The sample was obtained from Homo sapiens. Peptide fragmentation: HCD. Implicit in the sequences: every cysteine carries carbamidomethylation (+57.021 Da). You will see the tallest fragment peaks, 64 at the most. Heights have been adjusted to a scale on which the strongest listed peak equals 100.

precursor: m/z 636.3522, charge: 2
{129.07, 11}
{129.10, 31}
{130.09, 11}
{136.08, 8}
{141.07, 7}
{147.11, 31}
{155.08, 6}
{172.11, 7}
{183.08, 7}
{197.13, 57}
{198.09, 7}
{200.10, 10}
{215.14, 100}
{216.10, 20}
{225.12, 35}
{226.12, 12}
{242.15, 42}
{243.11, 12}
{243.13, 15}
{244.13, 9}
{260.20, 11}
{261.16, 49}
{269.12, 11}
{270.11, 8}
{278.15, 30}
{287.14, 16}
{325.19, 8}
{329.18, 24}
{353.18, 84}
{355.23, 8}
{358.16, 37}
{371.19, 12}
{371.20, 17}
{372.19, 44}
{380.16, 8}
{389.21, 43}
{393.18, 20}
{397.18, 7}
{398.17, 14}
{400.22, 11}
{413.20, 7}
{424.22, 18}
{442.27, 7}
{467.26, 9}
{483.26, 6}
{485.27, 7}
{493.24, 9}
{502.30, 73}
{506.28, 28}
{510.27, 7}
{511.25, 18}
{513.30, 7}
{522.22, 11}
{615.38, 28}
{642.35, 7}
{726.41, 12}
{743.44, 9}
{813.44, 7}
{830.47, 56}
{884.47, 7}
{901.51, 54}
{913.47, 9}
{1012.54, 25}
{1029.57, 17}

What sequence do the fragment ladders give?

The precursor's neutral mass is 1270.690 Da, given m/z 636.3522 and charge 2+.

y ladder from the C-terminus, baseline water + proton = 19.018:
y1 147.11: +128.09 = K
y2 261.16: +114.05 = N
y3 389.21: +128.05 = Q
y4 502.30: +113.09 = L/I
y5 615.38: +113.08 = L/I
y6 743.44: +128.06 = Q
y7 830.47: +87.03 = S
y8 901.51: +71.04 = A
y9 1029.57: +128.06 = Q
Last y ion to MH+: 242.13 = a gap consistent with E + L/I, or K + N

b series, read from the N-terminus, beginning at a proton (1.007):
b2 243.13: +242.12 = a gap consistent with E + L/I, or K + N
b3 371.19: +128.06 = Q

Sequence with mass gaps: [gap 242.12]QASQLLQNK. Each L may be isoleucine.

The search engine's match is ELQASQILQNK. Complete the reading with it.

EL accounts for the 242.12 gap (calc. 242.127).
The peptide's calculated mass is 1270.688 Da.

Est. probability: 99%
Interpreted peaks:
147.11  y1 +K
261.16  y2 +N
389.21  y3 +Q
502.30  y4 +L
615.38  y5 +I
743.44  y6 +Q
830.47  y7 +S
901.51  y8 +A
1029.57  y9 +Q
243.13  b2 +EL
371.19  b3 +Q
129.10  y1-H2O
130.09  y1-NH3
244.13  y2-NH3
371.20  y3-H2O
372.19  y3-NH3
485.27  y4-NH3
726.41  y6-NH3
813.44  y7-NH3
1012.54  y9-NH3
506.28  y9-H2O++
225.12  b2-H2O
353.18  b3-H2O
424.22  b4-H2O
511.25  b5-H2O
215.14  a2
172.11  int QA-CO
198.09  int SQ-H2O
200.10  int QA
216.10  int SQ
242.15  int LQ
243.11  int QN
269.12  int QAS-H2O
287.14  int QAS
329.18  int SQI
355.23  int QIL
400.22  int LQAS
442.27  int SQIL